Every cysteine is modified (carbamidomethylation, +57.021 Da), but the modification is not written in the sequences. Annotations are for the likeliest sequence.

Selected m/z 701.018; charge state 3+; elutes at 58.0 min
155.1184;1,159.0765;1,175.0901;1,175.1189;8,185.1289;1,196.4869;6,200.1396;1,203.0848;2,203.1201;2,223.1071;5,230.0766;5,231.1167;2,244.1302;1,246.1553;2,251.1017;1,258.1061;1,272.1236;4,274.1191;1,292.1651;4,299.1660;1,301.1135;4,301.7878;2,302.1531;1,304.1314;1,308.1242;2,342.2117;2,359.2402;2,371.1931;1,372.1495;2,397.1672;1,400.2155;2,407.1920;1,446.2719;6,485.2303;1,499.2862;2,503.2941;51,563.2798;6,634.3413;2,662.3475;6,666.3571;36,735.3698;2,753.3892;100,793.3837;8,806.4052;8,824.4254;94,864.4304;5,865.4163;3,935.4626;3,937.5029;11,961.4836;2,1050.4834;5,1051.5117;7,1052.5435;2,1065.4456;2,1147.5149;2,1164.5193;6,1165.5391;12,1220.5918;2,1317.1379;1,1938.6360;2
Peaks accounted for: 175.1189 [y1] | 246.1553 [y2] | 359.2402 [y3] | 446.2719 [y4] | 503.2941 [y5] | 666.3571 [y6] | 753.3892 [y7] | 824.4254 [y8] | 937.5029 [y9] | 292.1651 [b2] | 407.1920 [b3] | 563.2798 [b5] | 662.3475 [b6] | 793.3837 [b7] | 864.4304 [b8] | 935.4626 [b9] | 1050.4834 [b10] | 342.2117 [y3-NH3] | 735.3698 [y7-H2O] | 806.4052 [y8-H2O] | 1220.5918 [y12-NH3] | 1147.5149 [b11-NH3] | 159.0765 [internal-AS] | 175.0901 [internal-MA-CO] | 185.1289 [internal-LA] | 203.0848 [internal-MA] | 203.1201 [internal-VM-CO] | 223.1071 [internal-SY-CO] | 230.0766 [internal-DN] | 231.1167 [internal-VM] | 244.1302 [internal-KD] | 251.1017 [internal-SY] | 258.1061 [internal-AAD] | 272.1236 [internal-DGV] | 274.1191 [internal-MAA] | 301.1135 [internal-ADN] | 302.1531 [internal-VMA] | 308.1242 [internal-SYG] | 371.1931 [internal-DGVV] | 372.1495 [internal-AADN] | 400.2155 [internal-KDGV]
Peptide: YKDGVVMAADNLASYGSLAR - confident
Mods: none; Elemental formula: C91H145N25O30S; Calculated monoisotopic mass: 2100.0310 Da; Share of listed intensity explained: 88%; Bonds covered: 17 of 19; Measured neutral mass: 2100.032 Da; Residues the ladder does not order: Y1-K2, G4-V5

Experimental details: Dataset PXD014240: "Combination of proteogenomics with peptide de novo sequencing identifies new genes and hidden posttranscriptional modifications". The sample under study is from Sordaria macrospora. Sample conditions: strain: R19027 (wild type); genotype: wild type; genome: PRJNA391581; material: mycelium; time: 7 days; medium: BMM liquid medium; method: trypsin digestion, pH 8. Digestion enzyme: trypsin.